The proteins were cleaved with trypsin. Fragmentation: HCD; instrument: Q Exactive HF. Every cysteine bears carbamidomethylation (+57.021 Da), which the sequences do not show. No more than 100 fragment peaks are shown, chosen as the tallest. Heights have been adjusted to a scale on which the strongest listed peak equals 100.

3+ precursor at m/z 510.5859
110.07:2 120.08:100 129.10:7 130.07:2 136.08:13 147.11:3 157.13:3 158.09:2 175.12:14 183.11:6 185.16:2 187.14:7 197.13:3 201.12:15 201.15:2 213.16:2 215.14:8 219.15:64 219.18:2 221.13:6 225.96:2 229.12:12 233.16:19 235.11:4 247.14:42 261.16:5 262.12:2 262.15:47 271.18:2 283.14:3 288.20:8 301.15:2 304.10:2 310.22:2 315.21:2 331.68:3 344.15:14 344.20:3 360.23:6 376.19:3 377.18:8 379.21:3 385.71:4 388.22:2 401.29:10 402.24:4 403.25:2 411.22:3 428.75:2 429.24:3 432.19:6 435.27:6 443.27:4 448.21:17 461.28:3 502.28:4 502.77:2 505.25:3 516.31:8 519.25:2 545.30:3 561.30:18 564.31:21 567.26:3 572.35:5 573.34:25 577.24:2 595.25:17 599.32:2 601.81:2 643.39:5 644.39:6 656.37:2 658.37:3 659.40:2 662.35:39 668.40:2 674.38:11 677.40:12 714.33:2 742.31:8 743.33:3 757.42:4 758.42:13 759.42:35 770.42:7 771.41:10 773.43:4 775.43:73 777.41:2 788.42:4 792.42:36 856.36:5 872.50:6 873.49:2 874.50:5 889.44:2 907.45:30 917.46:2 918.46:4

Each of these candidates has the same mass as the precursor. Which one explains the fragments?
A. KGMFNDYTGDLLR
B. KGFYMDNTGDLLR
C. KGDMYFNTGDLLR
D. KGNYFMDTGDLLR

Best fit: C

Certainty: 99%
Annotation: 120.08 [immonium F]; 136.08 [immonium Y]; 158.09 [y1-NH3]; 175.12 [y1]; 201.15 [y3 2+]; 271.18 [y2-NH3]; 283.14 [b3-H2O]; 288.20 [y2]; 301.15 [b3]; 304.10 [GDM internal]; 385.71 [y7-H2O 2+]; 401.29 [y3]; 432.19 [b4]; 516.31 [y4]; 567.26 [a5]; 573.34 [y5]; 577.24 [b5-H2O]; 595.25 [b5]; 656.37 [y6-H2O]; 674.38 [y6]; 714.33 [a6]; 742.31 [b6]; 770.42 [y7-H2O]; 771.41 [y7-NH3]; 788.42 [y7]; 856.36 [b7]; 918.46 [y8-NH3]